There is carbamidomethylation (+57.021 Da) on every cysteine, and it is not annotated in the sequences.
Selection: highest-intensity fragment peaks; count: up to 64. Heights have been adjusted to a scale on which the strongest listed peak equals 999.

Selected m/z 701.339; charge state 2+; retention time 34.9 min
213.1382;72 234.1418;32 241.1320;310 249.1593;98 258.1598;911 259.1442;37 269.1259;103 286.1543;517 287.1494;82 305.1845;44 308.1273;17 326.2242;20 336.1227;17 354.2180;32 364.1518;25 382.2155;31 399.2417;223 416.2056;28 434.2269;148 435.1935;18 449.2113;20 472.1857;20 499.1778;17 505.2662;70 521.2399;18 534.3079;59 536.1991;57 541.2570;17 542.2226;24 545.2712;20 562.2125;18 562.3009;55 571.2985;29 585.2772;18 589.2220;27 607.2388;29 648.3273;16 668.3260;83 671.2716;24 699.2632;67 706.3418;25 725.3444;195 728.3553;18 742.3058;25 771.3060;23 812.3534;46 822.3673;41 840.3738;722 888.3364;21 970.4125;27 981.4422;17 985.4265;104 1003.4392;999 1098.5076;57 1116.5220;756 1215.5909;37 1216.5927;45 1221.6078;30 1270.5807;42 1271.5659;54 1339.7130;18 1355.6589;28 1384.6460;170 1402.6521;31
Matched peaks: 234.1418: y2 +SK, 305.1845: y3 +A, 434.2269: y4 +E, 505.2662: y5 +A, 668.3260: y6 +Y, 725.3444: y7 +G, 840.3738: y8 +N[Deamidated], 1003.4392: y9 +Y, 1116.5220: y10 +I, 1215.5909: y11 +V, 286.1543: b2 +WV, 399.2417: b3 +I, 562.3009: b4 +Y, 822.3673: y8-18, 985.4265: y9-18, 1098.5076: y10-18, 258.1598: a2, 534.3079: a4, 364.1518: YAE internal, 1216.5927: y11 iso1
Proposed peptide: WVIYN[Deamidated]GYAEASK
Chance of being right: 99%
Modifications: deamidation on N5 | Monoisotopic mass: 1400.6612 Da | Explained intensity: 73% | Bonds covered: 10 of 11 | Taxon: Caulobacter vibrioides | Measured neutral mass: 1400.663 Da | Order not shown by the fragments: S11-K12

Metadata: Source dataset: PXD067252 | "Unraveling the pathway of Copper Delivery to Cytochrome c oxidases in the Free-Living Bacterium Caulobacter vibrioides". Material from Caulobacter vibrioides NA1000 was analysed. Conditions of this sample: strain: NA1000; material: whole cells. Digestion was done with trypsin. Spectrometer: timsTOF Pro.